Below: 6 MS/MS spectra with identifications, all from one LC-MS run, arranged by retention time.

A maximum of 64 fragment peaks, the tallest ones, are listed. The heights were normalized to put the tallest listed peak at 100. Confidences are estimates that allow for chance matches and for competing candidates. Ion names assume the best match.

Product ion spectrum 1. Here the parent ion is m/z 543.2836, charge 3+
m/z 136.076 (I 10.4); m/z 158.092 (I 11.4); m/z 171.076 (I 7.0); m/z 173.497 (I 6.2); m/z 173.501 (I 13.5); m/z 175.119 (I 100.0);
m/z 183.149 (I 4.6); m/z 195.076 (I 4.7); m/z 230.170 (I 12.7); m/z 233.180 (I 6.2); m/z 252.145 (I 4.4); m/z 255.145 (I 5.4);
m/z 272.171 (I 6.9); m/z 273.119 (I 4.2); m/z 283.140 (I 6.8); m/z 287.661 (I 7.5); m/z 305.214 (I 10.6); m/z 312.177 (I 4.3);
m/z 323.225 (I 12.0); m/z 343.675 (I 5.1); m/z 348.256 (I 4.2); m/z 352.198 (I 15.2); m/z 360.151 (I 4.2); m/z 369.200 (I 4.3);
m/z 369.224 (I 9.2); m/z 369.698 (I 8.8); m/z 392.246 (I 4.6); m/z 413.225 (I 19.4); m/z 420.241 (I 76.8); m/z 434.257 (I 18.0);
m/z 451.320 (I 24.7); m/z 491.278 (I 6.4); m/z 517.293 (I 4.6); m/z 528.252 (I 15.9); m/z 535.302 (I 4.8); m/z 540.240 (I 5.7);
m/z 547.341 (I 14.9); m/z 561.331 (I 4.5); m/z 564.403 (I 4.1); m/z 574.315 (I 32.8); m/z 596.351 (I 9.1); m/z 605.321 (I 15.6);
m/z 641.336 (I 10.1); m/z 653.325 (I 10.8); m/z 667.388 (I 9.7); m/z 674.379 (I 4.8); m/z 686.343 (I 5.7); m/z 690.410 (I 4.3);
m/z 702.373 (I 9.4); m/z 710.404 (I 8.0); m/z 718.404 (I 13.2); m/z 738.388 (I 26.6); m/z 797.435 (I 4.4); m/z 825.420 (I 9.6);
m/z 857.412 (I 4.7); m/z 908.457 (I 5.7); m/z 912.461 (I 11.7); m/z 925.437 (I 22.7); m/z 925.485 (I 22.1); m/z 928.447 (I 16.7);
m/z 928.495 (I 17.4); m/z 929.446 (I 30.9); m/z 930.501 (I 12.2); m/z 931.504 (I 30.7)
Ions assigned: y1 +R (175.119), y2 +H (312.177), y3 +T (413.225), y4 +D (528.252), y5 +L (641.336), y6 +P (738.388), y6²⁺ (369.698), y7 +S (825.420), b1 +(tmtpro)-D (420.241), b2 +P (517.293), b3 +G (574.315), b4 +Q (702.373), y1-NH3 (158.092), y8-H2O (908.457), a1 (392.246), a4 (674.379), int(PGQ) (283.140), whole tag (305.214)
First choice: (tmtpro)-DPGQTSPLDTHR - very strong
Elemental formula: C62[13C]7H111N19[15N]2O24; Calculated mass: 1626.8286 Da; Precursor mass error: +0.2 ppm; Matched intensity: 43%; Order not fixed by the main ion series: none

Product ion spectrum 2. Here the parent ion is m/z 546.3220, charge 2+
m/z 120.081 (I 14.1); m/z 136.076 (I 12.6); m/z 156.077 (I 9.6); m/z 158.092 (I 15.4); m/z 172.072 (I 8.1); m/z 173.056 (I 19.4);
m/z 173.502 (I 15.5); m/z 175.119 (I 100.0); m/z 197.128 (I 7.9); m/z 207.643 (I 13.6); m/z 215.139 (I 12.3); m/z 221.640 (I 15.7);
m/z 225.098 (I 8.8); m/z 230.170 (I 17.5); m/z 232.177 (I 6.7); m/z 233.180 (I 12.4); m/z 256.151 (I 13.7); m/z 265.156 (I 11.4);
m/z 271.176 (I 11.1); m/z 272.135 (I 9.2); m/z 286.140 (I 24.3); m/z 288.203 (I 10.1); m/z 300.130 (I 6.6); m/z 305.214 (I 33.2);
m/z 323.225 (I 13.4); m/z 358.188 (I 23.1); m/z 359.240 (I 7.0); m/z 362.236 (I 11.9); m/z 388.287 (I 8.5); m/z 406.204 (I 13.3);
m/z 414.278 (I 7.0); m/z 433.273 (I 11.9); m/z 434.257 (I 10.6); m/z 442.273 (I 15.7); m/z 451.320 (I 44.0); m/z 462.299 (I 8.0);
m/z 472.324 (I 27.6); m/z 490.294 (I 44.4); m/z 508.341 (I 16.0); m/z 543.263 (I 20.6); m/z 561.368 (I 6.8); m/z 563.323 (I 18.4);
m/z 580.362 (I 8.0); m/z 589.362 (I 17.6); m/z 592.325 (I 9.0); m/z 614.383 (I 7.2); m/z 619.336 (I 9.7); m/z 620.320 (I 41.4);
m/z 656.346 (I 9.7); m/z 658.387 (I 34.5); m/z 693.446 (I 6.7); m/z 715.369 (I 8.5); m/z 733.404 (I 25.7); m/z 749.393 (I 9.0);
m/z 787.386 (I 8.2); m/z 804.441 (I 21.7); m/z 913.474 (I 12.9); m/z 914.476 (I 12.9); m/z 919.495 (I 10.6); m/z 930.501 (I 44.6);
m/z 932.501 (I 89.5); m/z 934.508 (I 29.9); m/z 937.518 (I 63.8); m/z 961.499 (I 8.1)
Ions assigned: y1 +R (175.119), y2 +L (288.203), y3 +A (359.240), y4 +I (472.324), y6 +GE (658.387), b1 +(tmtpro)-E (434.257), b3 +GE (620.320), b4 +I (733.404), b5 +A (804.441), y1-NH3 (158.092), y2-NH3 (271.176), a3 (592.325), whole tag (305.214)
First choice: (tmtpro)-EGEIALR - strong
Elemental formula: C41[13C]7H83N11[15N]2O15; Calculated mass: 1090.6307 Da; Precursor mass error: -1.2 ppm; Matched intensity: 29%; Order not fixed by the main ion series: G2-E3

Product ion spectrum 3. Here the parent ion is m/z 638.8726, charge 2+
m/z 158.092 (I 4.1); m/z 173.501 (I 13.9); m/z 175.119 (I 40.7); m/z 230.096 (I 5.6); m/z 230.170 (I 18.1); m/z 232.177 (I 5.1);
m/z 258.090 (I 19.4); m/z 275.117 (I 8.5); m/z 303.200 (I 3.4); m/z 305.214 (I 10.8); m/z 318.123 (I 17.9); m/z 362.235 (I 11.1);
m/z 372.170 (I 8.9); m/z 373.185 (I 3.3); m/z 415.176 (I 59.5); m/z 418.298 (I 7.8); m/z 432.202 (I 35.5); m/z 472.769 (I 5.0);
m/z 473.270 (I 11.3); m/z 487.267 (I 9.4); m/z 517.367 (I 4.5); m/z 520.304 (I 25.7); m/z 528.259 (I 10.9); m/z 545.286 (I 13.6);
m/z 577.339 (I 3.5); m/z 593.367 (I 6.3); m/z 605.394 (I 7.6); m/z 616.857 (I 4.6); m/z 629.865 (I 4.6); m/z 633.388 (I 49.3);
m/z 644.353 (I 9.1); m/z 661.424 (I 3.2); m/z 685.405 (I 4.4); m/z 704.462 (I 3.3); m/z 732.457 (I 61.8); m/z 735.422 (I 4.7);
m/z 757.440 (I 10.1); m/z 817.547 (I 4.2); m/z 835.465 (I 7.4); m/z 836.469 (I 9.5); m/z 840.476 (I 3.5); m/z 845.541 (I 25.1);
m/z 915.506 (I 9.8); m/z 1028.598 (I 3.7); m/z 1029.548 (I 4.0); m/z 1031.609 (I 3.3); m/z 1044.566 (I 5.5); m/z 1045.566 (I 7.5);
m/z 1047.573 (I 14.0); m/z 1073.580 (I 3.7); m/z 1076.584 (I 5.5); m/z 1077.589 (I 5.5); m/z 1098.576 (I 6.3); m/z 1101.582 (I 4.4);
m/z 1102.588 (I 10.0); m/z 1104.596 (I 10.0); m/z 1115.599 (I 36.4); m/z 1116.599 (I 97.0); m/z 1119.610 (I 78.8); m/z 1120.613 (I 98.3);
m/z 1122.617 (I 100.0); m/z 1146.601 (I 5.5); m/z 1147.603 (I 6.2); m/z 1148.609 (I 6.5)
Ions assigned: y1 +R (175.119), y3 +PC(cam) (432.202), y4 +L (545.286), y5 +V (644.353), y6 +I (757.440), y8 +GT (915.506), b1 +(tmtpro)-G (362.235), b3 +GT (520.304), b4 +I (633.388), b5 +V (732.457), b6 +L (845.541), y1-NH3 (158.092), y2-NH3 (318.123), y3-NH3 (415.176), y4-NH3 (528.259), y7-H2O (840.476), a4 (605.394), a5 (704.462), a6 (817.547), precursor-H2O²⁺ (629.865), whole tag (305.214)
First choice: (tmtpro)-GGTIVLPC(cam)R - very strong
Elemental formula: C49[13C]7H98N14[15N]2O15S; Calculated mass: 1275.7294 Da; Precursor mass error: +1.0 ppm; Matched intensity: 38%; Order not fixed by the main ion series: G2-T3, P7-C8

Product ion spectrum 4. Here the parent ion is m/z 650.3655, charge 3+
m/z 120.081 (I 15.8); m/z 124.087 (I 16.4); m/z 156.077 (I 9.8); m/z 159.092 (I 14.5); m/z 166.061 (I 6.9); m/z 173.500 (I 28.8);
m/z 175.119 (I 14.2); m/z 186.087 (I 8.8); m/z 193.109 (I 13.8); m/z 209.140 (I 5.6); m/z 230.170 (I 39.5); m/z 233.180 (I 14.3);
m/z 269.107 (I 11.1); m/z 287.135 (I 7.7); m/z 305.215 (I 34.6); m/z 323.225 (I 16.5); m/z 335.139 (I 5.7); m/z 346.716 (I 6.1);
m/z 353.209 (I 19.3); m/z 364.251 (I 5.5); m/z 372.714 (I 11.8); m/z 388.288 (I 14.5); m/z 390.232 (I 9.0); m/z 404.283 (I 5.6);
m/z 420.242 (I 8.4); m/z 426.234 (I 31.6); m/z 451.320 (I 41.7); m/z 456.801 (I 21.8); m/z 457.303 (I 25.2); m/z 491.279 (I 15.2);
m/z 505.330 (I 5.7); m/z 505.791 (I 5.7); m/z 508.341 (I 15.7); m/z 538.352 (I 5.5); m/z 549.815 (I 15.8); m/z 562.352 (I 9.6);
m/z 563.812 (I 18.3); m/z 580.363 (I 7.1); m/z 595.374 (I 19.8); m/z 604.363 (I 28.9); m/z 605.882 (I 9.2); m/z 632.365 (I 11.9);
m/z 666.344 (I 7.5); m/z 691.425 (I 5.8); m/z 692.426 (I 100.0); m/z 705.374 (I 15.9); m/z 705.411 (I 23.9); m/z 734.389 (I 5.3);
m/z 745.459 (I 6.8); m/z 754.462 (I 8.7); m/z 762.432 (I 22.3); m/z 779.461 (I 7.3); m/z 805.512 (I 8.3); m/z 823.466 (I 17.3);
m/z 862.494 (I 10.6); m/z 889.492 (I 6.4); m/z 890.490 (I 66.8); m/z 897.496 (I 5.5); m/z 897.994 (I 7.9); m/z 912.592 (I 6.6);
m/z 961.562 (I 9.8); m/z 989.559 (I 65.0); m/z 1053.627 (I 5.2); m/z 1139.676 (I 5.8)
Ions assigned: y1 +K(tmtpro) (451.320), y2 +G (508.341), y3 +S (595.374), y4 +P (692.426), y4²⁺ (346.716), y5 +M (823.466), b2 +(tmtpro)-GE (491.279), b3 +I (604.363), b4 +T (705.411), b5 +G (762.432), b6 +Q (890.490), b7 +V (989.559), b8²⁺ +H (563.812), a6 (862.494), a7 (961.562), int(GQ) (186.087), int(HM) (269.107), int(TGQ) (287.135), whole tag (305.215)
First choice: (tmtpro)-GEITGQVHMPSGK(tmtpro) - very strong
Elemental formula: C72[13C]14H143N19[15N]4O25S; Calculated mass: 1948.0697 Da; Precursor mass error: +2.5 ppm; Matched intensity: 50%; Order not fixed by the main ion series: G1-E2

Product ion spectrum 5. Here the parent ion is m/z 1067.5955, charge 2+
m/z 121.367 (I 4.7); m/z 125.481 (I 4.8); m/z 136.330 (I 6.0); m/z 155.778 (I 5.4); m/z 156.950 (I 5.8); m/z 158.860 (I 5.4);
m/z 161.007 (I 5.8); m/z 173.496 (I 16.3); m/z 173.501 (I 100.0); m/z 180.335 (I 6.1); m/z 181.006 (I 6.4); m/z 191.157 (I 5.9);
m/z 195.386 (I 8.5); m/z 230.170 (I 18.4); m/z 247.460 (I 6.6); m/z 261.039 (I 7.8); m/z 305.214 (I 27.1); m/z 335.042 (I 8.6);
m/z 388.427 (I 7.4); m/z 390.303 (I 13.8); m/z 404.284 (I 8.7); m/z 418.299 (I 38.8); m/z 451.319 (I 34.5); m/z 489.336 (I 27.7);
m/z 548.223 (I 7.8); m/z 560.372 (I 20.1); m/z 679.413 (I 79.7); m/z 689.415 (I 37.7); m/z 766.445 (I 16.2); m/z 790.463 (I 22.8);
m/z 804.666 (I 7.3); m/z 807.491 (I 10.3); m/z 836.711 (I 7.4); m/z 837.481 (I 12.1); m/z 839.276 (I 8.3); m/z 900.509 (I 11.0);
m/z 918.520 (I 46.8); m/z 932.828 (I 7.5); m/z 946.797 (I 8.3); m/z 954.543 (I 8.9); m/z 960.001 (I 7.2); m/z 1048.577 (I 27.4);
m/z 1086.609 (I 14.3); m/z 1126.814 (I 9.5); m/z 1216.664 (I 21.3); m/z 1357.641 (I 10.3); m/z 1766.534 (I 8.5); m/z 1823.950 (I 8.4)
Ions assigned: y1 +K(tmtpro) (451.319), y3 +PM (679.413), y4 +S (766.445), y5 +A (837.481), y7 +PN (1048.577), y9 +PA (1216.664), b1 +(tmtpro)-L (418.299), b2 +A (489.336), b3 +A (560.372), b4 +E (689.415), b5 +T (790.463), b6 +Q (918.520), b8 +PA (1086.609), b6-H2O (900.509), a1 (390.303), whole tag (305.214)
First choice: (tmtpro)-LAAETQPAPNASPMK(tmtpro) - very strong
Elemental formula: C81[13C]14H158N20[15N]4O28S; Calculated mass: 2133.1749 Da; Precursor mass error: +0.7 ppm; Matched intensity: 56%; Order not fixed by the main ion series: P7-A8, P9-N10, P13-M14

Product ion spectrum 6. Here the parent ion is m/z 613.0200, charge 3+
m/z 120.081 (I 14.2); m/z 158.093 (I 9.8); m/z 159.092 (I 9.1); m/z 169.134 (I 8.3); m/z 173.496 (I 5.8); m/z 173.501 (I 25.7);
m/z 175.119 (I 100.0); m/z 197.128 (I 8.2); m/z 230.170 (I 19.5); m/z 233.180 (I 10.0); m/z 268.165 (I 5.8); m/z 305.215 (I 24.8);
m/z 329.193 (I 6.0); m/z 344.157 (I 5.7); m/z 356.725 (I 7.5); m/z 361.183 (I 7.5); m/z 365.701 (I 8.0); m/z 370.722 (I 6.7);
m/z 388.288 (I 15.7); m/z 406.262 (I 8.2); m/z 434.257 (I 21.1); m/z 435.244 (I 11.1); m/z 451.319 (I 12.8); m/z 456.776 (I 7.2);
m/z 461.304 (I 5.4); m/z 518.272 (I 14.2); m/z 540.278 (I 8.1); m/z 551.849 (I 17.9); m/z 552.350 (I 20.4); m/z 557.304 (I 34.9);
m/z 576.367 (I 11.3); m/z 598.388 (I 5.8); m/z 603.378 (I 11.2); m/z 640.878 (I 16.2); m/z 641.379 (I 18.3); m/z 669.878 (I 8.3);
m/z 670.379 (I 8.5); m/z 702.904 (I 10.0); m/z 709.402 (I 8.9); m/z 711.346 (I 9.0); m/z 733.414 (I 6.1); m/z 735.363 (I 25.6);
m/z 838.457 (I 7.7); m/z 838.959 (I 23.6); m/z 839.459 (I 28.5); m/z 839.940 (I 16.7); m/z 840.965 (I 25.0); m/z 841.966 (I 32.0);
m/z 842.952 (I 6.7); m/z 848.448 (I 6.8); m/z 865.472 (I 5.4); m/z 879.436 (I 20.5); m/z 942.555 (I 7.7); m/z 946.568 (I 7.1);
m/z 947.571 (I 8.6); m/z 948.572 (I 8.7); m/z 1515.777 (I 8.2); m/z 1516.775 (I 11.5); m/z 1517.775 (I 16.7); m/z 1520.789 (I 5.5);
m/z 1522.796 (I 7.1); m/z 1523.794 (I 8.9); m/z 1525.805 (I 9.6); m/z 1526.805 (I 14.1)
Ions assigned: y1 +R (175.119), y3 +AD (361.183), y5 +PV (557.304), y7²⁺ +LK(tmtpro) (551.849), b1 +(tmtpro)-E (434.257), b3 +WD (735.363), b4 +L (848.448), b5²⁺ +K(tmtpro) (640.878), y1-NH3 (158.093), y3-NH3 (344.157), y5-NH3 (540.278), a1 (406.262), int(PVA) (268.165), immonium W (159.092), whole tag (305.215), y7²⁺+i (552.350), b5²⁺+i (641.379)
First choice: (tmtpro)-EWDLK(tmtpro)PVADR - very strong
Elemental formula: C71[13C]14H135N17[15N]4O23; Calculated mass: 1836.0391 Da; Precursor mass error: -0.5 ppm; Matched intensity: 38%; Order not fixed by the main ion series: W2-D3, P6-V7, A8-D9

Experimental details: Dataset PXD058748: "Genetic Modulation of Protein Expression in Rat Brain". The material is from Rattus norvegicus. Sample details: material: whole brain. Peptides were produced with trypsin as the protease. The instrument in this experiment was Orbitrap Fusion; ions were fragmented by HCD.